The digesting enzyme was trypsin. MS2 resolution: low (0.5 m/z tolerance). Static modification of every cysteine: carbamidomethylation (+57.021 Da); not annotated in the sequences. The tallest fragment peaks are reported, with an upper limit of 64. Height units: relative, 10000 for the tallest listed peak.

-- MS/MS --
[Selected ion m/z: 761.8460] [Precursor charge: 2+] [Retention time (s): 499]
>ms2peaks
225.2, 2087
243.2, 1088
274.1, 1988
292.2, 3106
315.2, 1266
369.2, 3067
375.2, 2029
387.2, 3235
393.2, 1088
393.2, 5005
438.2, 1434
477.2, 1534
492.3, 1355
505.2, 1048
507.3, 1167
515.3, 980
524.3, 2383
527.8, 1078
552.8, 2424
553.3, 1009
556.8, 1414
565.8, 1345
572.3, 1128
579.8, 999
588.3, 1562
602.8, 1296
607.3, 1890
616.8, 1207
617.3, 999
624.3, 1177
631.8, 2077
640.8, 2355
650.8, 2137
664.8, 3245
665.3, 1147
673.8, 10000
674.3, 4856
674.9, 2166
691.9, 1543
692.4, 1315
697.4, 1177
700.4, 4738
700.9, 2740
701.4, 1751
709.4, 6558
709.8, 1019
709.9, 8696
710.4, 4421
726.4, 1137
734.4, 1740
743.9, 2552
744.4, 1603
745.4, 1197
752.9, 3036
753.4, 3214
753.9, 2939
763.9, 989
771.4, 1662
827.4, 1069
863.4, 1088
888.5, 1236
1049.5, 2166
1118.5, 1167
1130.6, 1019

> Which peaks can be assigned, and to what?
673.8	b13^2+
709.4	b14^2+
393.2	y4
387.2	b4
292.2	y3
369.2	b4-H2O
752.9	prec-H2O^2+
640.8	y13^2+
1049.5	y10
225.2	b2-H2O
375.2	y4-H2O
274.1	y3-H2O
734.4	y7
771.4	b8-H2O
492.3	y5
697.4	y14^2+
1118.5	y11-H2O
243.2	b2
863.4	y8
1130.6	b11

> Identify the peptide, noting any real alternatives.
EIGSSGEENKVTDAS, probability 99%

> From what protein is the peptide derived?
Protein PET10 (PET10, P36139), residues 149 to 163.

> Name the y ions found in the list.
y3, y4, y5, y7, y8, y10, y13 and y14.

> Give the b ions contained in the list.
b2, b4, b11, b13 and b14.